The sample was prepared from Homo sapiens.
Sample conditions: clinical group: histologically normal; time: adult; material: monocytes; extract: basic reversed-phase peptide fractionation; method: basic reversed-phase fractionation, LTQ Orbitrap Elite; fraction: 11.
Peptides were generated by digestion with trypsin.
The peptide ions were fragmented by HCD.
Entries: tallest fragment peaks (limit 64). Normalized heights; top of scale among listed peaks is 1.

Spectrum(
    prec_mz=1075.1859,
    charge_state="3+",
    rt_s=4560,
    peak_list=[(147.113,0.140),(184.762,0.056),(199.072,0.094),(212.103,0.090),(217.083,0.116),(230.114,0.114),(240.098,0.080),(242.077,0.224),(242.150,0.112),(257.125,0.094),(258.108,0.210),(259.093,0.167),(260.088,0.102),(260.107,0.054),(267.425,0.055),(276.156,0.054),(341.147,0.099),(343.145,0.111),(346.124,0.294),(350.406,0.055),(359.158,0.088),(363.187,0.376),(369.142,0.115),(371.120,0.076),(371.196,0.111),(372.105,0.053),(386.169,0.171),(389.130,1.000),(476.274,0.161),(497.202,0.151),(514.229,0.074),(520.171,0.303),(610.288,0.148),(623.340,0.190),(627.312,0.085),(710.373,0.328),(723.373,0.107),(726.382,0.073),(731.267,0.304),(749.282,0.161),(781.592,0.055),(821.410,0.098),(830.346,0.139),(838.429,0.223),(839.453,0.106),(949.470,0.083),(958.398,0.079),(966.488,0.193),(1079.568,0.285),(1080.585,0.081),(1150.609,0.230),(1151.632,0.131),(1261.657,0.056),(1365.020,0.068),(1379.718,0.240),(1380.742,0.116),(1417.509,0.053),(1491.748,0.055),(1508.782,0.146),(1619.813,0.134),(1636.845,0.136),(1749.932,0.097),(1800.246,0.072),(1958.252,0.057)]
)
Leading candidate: (carb)-SEEMQTVQQEQLLQETQALQQSFLSEK (confidence 99%)
Mods: carbamylation on the N-terminus
Elemental formula: C135H219N37O52S
Calculated mass: 3222.5351 Da
Error: +0.3 ppm
Explained intensity: 78%
Bonds covered: 18 of 26
Protein match: Plectin (PLEC, Q15149)
Residues: 2610-2636
Precursor neutral mass: 3222.536 Da
Fragment matches: 147.113 is y1 | 199.072 is int(SE-H2O) | 212.103 is int(QT-H2O) | 217.083 is int(SE) | 230.114 is int(QT) | 240.098 is int(QE-H2O) | 242.077 is b2-H2O | 242.150 is int(QL) | 257.125 is int(QQ) | 258.108 is int(QE) | 259.093 is int(EE) | 260.088 is b2 | 260.107 is int(MQ) | 276.156 is y2 | 341.147 is int(QET-H2O) | 359.158 is int(QET) | 363.187 is y3 | 371.120 is b3-H2O | 371.196 is int(EQL) | 386.169 is int(QQE) | 389.130 is b3 | 476.274 is y4 | 514.229 is int(QQEQ) | 520.171 is b4 | 623.340 is y5 | 710.373 is y6 | 731.267 is b6-H2O | 749.282 is b6 | 821.410 is y7-NH3 | 830.346 is b7-H2O | 838.429 is y7 | 949.470 is y8-NH3 | 958.398 is b8-H2O | 966.488 is y8 | 1079.568 is y9 | 1150.609 is y10 | 1261.657 is y11-NH3 | 1379.718 is y12 | 1491.748 is y13-NH3 | 1508.782 is y13 | 1619.813 is y14-NH3 | 1636.845 is y14 | 1749.932 is y15